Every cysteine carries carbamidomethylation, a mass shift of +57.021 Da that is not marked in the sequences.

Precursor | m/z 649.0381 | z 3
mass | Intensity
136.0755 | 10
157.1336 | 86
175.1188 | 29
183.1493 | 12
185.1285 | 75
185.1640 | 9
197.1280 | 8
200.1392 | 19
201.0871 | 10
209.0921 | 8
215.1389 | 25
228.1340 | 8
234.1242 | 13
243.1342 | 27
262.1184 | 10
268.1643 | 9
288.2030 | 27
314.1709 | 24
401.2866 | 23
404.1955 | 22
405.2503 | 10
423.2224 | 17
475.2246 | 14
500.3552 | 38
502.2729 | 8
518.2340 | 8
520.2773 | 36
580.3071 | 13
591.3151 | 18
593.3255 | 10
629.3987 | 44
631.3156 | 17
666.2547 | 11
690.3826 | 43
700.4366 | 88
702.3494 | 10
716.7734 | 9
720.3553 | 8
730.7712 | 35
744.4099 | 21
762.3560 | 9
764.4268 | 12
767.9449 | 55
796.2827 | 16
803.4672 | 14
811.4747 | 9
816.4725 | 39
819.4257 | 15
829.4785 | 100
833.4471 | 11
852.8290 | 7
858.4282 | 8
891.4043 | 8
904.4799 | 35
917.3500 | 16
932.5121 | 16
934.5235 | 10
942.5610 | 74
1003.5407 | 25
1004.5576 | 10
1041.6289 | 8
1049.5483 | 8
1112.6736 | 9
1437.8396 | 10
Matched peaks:
ion	m/z
a2	157.13
y1	175.12
b2	185.13
int(EA)	201.09
int(IE-CO)	215.14
int(IE)	243.13
y2	288.20
b3	314.17
y3	401.29
int(PPPL)	405.25
int(PPLD)	423.22
y4	500.36
int(PPPLD)	520.28
int(PPPLDA)	591.32
int(PPLDAV)	593.33
y5	629.40
y6	700.44
y14++	767.94
y7-H2O	811.47
y15++	816.47
y7	829.48
b8	833.45
b9	904.48
y8	942.56
b10	1003.54
y9	1041.63
y10	1112.67
y13	1437.84
Sequence: AIEPPPLDAVIEAEVLLR (0.98)
Calculated mass: 1944.0932 Da
Precursor error: -0.4 ppm
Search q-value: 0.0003
Protein: RNA helicase (PSYICH_LOCUS7741, A0A9P0CNC9)
Measured neutral mass: 1944.092 Da
Stretches of unproven order: A1-I2, P6-D8

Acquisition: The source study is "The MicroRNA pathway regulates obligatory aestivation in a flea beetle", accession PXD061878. Organism of origin: Psylliodes chrysocephalus. Conditions of this sample: material: whole body, adult females (pool of 4). The peptides result from digestion with trypsin. Measured on Q Exactive (HCD).